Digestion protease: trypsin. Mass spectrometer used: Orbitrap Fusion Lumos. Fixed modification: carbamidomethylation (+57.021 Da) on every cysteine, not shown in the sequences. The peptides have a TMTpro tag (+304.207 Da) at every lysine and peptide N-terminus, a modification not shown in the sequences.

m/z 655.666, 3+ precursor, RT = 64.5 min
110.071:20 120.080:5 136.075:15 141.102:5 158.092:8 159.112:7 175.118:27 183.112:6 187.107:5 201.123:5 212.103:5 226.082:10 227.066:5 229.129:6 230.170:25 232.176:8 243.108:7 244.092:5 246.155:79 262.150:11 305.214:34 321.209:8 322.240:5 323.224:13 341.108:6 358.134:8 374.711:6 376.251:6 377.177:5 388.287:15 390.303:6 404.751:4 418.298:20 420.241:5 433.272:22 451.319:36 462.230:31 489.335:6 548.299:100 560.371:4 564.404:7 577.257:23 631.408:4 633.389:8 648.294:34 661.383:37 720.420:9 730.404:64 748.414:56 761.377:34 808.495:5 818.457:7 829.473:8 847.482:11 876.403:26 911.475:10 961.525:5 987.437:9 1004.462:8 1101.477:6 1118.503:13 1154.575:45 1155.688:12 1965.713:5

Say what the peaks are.
175.118 y1; 246.155 y2; 462.230 y4; 577.257 y5; 648.294 y6; 761.377 y7; 876.403 y8; 1004.462 y9; 1118.503 y10; 433.272 b1; 548.299 b2; 661.383 b3; 748.414 b4; 847.482 b5; 961.525 b6; 158.092 y1-NH3; 229.129 y2-NH3; 987.437 y9-NH3; 1101.477 y10-NH3; 730.404 b4-H2O; 829.473 b5-H2O; 633.389 a3; 720.420 a4; 159.112 int(SV-CO); 183.112 int(LS-H2O); 187.107 int(SV); 201.123 int(LS); 243.108 int(NQ); 244.092 int(QD); 358.134 int(NQD); 305.214 cleaved tag

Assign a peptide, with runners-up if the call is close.
QDLSVNQDLADTDAR
Estimated confidence: 0.99

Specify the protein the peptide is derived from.
Annexin A1 (Anxa1, P10107), residues 190 to 204.

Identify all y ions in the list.
y1, y2, y4, y5, y6, y7, y8, y9 and y10.

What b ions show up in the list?
b1, b2, b3, b4, b5 and b6.